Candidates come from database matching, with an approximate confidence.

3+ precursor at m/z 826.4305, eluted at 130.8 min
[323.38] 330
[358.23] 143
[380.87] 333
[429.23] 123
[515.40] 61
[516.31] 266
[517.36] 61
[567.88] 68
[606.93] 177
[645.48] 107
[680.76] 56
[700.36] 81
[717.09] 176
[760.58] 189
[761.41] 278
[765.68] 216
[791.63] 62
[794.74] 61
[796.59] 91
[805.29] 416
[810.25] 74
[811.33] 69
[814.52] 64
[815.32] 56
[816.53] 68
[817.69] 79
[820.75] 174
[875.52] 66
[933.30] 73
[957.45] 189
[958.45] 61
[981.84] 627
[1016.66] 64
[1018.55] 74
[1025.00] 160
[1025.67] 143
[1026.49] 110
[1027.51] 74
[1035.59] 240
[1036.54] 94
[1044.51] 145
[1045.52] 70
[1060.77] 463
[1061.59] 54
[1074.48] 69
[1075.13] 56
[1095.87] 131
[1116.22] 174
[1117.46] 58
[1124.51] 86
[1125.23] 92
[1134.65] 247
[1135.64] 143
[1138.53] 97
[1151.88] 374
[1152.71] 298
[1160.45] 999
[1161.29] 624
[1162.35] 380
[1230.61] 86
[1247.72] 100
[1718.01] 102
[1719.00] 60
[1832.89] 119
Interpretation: (tmt)-QASPSQESWIVC(cam)DDK(tmt)IR, 0.99
PTMs: a TMT 6/10/11-plex tag on the N-terminus, carbamidomethylation on C12 and a TMT 6/10/11-plex tag on K15
Monoisotopic mass: 2476.2786 Da
Share of listed intensity explained: 51%
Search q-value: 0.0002
Species: Rattus norvegicus
Observed mass: 2476.270 Da
Order not fixed by the main ion series: Q6-E7
Interpreted peaks: {"y3++": 323.38, "b1": 358.23, "y4++": 380.87, "b2": 429.23, "b3": 516.31, "b3 iso1": 517.36, "y7++": 567.88, "b9-H2O++": 606.93, "y3": 645.48, "b5": 700.36, "y4": 760.58, "y11-H2O++": 816.53, "parent-H2O+++": 820.75, "y5": 875.52, "y13++": 933.30, "b7": 957.45, "b7 iso1": 958.45, "y14++": 981.84, "y6-NH3": 1018.55, "y15++": 1025.00, "y6": 1035.59, "y6 iso1": 1036.54, "b8": 1044.51, "b8 iso1": 1045.52, "y16++": 1060.77, "b15++": 1095.87, "y7": 1134.65, "y7 iso1": 1135.64, "b16++": 1151.88, "b9": 1230.61, "y8": 1247.72, "b14": 1832.89}

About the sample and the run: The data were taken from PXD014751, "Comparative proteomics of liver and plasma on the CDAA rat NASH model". organism=Rattus norvegicus. Experimental condition: strain: Han Wistar (RjHan:WI); time: 12 weeks on diet; diet: CDAA and CSAA animals mixed in one TMT plex. The digest was prepared with trypsin. MS instrument: Orbitrap Fusion Lumos | fragmentation: CID. Expect fragment mass errors of up to 0.5 m/z.